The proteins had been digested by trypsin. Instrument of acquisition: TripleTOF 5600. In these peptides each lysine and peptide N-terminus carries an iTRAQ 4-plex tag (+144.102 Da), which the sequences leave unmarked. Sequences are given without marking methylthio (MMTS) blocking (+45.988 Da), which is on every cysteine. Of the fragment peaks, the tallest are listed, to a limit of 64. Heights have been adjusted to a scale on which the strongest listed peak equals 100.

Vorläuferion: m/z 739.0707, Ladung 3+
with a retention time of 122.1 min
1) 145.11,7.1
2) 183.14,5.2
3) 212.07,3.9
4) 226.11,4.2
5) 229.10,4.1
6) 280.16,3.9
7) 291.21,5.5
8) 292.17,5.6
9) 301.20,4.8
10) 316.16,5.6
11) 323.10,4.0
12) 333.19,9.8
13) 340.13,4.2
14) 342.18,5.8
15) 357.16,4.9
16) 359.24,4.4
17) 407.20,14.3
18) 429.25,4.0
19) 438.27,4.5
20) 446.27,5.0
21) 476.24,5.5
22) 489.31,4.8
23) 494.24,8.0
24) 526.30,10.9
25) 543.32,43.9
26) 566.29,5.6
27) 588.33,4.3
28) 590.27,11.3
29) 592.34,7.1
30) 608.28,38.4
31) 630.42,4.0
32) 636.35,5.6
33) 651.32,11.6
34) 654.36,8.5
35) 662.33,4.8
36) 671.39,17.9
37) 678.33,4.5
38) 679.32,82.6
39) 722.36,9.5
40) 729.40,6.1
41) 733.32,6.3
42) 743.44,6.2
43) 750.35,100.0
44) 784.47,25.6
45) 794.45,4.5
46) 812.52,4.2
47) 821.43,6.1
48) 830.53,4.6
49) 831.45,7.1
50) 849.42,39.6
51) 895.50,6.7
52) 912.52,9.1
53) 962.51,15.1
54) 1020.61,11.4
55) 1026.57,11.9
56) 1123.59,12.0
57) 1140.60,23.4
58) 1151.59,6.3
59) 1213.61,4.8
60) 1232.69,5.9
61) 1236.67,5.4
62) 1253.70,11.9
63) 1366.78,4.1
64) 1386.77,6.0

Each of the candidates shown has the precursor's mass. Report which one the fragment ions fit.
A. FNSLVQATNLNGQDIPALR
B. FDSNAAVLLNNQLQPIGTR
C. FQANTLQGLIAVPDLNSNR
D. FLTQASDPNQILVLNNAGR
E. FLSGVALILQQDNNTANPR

(B)
Matched b and y ions per candidate: 4 for A, 18 for B, 2 for C, 2 for D and 2 for E.

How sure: 99%
Annotation:
- 750.35: b6
- 679.32: b5
- 543.32: y5
- 849.42: b7
- 608.28: b4
- 784.47: y7
- 1140.60: y10
- 671.39: y6
- 962.51: b8
- 407.20: b2
- 1123.59: y10-17
- 1253.70: y11
- 1026.57: y9
- 651.32: a5
- 590.27: b4-18
- 526.30: y5-17
- 333.19: y3
- 722.36: a6
- 912.52: y8
- 654.36: y6-17
- 494.24: b3
- 145.11: cleaved tag
- 895.50: y8-17
- 733.32: b6-17
- 821.43: a7
- 342.18: internal LNN
- 292.17: b1
- 316.16: y3-17
- 1236.67: y11-17
- 446.27: y4
- 1366.78: y12
- 229.10: internal NN
- 429.25: y4-17